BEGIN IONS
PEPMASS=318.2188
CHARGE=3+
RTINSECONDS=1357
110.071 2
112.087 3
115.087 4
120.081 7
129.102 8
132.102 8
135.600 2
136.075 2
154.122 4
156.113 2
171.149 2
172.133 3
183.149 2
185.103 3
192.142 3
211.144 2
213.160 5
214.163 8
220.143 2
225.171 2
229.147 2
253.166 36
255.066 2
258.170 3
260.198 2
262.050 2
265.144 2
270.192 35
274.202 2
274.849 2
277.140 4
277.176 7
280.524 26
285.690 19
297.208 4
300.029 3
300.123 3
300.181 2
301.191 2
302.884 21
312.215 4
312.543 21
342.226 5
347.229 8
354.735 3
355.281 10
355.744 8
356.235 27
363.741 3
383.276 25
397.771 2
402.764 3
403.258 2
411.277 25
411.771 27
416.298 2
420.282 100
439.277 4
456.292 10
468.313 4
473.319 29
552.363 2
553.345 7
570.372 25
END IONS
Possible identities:
1. LRLPGRKL | 99%
PTMs: none
Calculated mass: 951.6342 Da
Precursor mass error: +0.4 ppm
Cleavages seen: 7 of 7
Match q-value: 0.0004
Organism: Homo sapiens
Neutral mass: 951.635 Da
Identified fragments: imm. R-NH3 = 112.087 | y1 = 132.102 | b2 2+ = 135.600 | int LP-CO = 183.149 | b3 2+ = 192.142 | int LP = 211.144 | b2-NH3 = 253.166 | y2 = 260.198 | b2 = 270.192 | y5-NH3 2+ = 277.176 | y7 3+ = 280.524 | y5 2+ = 285.690 | prec-H2O 3+ = 312.215 | prec-NH3 3+ = 312.543 | int GRK = 342.226 | b6 2+ = 347.229 | a3 = 355.281 | b3 = 383.276 | b7-NH3 2+ = 402.764 | b7 2+ = 411.277 | y7-NH3 2+ = 411.771 | y3 = 416.298 | y7 2+ = 420.282 | int PGRK = 439.277 | y4-NH3 = 456.292 | y4 = 473.319 | y5-NH3 = 553.345 | y5 = 570.372

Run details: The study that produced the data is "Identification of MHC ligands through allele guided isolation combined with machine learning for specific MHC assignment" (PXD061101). The sample under study is from Homo sapiens. W6/32 immunoprecipitation of MHC class I from CHAPS lysates, TFA elution, split onto C18 Sep-Pak with 5/20/35/50% ACN or sequential elution, C18 desalting; nanoLC (EASY-nLC 1200, C18-AQ, 44 min) on Orbitrap Exploris 480 / Q Exactive, DDA. Digestion enzyme: none used. Frag. method: HCD.